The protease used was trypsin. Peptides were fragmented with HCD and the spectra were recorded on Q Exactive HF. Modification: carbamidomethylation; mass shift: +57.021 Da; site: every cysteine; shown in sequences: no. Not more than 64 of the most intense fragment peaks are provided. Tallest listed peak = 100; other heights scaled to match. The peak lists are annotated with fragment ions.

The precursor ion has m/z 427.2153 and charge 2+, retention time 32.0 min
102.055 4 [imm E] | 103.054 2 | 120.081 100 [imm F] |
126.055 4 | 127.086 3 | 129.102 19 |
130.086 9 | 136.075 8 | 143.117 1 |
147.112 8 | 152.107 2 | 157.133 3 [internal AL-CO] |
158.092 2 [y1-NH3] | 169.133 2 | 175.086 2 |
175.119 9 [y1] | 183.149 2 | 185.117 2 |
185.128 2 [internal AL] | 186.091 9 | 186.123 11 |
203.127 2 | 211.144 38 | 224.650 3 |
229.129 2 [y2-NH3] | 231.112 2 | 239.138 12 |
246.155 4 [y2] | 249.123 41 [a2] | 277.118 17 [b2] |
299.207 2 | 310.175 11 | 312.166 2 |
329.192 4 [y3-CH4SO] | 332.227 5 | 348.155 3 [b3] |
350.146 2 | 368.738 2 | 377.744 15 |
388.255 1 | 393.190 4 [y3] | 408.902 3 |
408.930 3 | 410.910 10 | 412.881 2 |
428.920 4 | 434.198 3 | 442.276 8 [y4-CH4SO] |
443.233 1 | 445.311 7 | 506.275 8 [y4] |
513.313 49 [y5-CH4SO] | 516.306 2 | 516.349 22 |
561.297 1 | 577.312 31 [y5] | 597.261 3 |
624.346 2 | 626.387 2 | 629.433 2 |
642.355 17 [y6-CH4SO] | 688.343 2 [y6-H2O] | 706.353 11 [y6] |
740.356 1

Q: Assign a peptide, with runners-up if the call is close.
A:
- FEALM[+15.9949]AR [confident, 99%]

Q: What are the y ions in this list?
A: y1, y2, y3, y4, y5 and y6.

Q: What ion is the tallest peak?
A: It is imm F at m/z 120.081: the immonium ion of phenylalanine.

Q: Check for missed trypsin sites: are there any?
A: There are none.